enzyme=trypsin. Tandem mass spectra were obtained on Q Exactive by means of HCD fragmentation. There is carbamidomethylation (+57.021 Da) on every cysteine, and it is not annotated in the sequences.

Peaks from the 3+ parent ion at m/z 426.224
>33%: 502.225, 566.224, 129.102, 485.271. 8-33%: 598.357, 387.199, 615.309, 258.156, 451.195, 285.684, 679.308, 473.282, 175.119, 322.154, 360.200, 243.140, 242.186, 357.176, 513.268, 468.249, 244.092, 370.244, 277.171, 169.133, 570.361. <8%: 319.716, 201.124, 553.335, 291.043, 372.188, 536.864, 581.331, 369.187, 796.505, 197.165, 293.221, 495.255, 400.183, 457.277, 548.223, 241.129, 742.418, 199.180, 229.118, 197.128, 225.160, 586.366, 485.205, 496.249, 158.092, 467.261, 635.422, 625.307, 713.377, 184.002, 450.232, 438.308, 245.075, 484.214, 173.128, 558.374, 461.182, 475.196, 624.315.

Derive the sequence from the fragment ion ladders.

Precursor at m/z 426.224 and 3+, hence neutral mass 1275.650 Da.

Beginning at water plus a proton (19.018), read the y ions from the C-terminus:
y1 175.119: +156.101 = R
y2 322.154: +147.035 = M(+15.99)
y3 451.195: +129.041 = E
y4 566.224: +115.029 = D
y5 679.308: +113.084 = L/I
End of the y ladder to MH+: 597.35 = unidentified residues

b series (read from the N-terminus; start 1.007, a proton):
b2 242.186: +241.179 = possibly K + L/I (order not shown)
b3 370.244: +128.058 = Q
b4 485.271: +115.027 = D
b5 598.357: +113.086 = L/I

The steps fix [gap 241.179]QDLLDEM(+15.99)R, where a mass stands for residues that they leave open. L is written for L/I.

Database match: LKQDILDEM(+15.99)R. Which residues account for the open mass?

241.179 = LK (calculated 241.179)
Whole peptide: calculated 1275.649 Da, measured 1275.650.

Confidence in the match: almost certain, 98%
Peak labels: 158.092 [y1-NH3], 175.119 [y1], 225.160 [b2-NH3], 242.186 [b2], 243.140 [b4++], 258.156 [y2-CH4SO], 322.154 [y2], 357.176 [internal-QDI], 370.244 [b3], 372.188 [internal-KQD], 387.199 [y3-CH4SO], 451.195 [y3], 457.277 [a4], 467.261 [b4-H2O], 468.249 [b4-NH3], 485.271 [b4], 502.225 [y4-CH4SO], 566.224 [y4], 570.361 [a5], 581.331 [b5-NH3], 598.357 [b5], 615.309 [y5-CH4SO], 679.308 [y5]
Further peaks fit a co-eluting peptide: KPVLKPNKPLILANR [z=4] - 360.200 [y3], 438.308 [b4], 473.282 [y4], 586.366 [y5], 796.505 [y7]